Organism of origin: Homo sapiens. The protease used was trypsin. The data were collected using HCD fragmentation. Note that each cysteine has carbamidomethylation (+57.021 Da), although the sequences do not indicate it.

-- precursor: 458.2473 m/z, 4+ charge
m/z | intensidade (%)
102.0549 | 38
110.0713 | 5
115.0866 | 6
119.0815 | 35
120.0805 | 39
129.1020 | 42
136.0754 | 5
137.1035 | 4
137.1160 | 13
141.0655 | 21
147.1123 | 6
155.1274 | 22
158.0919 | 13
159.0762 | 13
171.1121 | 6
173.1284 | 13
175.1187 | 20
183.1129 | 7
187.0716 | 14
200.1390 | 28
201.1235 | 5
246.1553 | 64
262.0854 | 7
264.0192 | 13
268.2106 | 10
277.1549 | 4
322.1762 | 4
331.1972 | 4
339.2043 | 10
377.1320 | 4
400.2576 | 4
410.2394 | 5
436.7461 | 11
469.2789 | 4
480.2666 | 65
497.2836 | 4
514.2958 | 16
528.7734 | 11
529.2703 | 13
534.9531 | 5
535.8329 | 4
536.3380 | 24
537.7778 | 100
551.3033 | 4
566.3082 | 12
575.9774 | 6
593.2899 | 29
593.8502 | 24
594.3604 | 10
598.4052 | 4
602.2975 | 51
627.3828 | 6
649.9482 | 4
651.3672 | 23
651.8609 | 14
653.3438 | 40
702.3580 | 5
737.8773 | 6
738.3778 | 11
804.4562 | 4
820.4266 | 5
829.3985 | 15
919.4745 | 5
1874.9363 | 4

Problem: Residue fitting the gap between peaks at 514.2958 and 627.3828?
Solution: The gap comes to 113.0870. The residue that fits is leucine or isoleucine (L/I), residue mass 113.0841.

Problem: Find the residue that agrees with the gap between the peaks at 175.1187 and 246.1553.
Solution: The spacing of 71.0366 matches alanine (A), whose residue mass is 71.0371.

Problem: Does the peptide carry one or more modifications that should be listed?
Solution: Yes, the peptide carries deamidation on N8.

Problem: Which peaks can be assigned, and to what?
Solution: 102.0549 is immonium E, 141.0655 is internal AS-H2O, 158.0919 is y1-NH3, 159.0762 is internal AS, 173.1284 is internal SL-CO, 175.1187 is y1, 183.1129 is internal SL-H2O, 200.1390 is a2, 201.1235 is internal SL, 246.1553 is y2, 339.2043 is b3-NH3, 400.2576 is internal LKAS, 410.2394 is b4-NH3, 436.7461 is y7++, 480.2666 is y8++, 514.2958 is b5, 528.7734 is y9-H2O++, 529.2703 is y9-NH3++, 534.9531 is y14+++, 537.7778 is y9++, 593.2899 is y10-H2O++, 602.2975 is y10++, 627.3828 is b6, 702.3580 is y12++, 737.8773 is y13++, 738.3778 is y13++ iso1

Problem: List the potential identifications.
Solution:
1. NLKASLEN(deam)SLREVEAR [0.99]

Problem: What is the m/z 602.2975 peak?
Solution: At m/z 602.2975: y10++, corresponding to the last 10 residues (ENSLREVEAR), charge 2+.

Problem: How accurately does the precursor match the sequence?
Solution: By calculation the m/z is 458.2483, which means an error of -2.3 ppm.

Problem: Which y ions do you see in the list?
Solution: y1, y2, y7, y8, y9, y10, y12, y13 and y14.

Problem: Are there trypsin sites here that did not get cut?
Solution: Number missed: 2, directly after K3 and R11.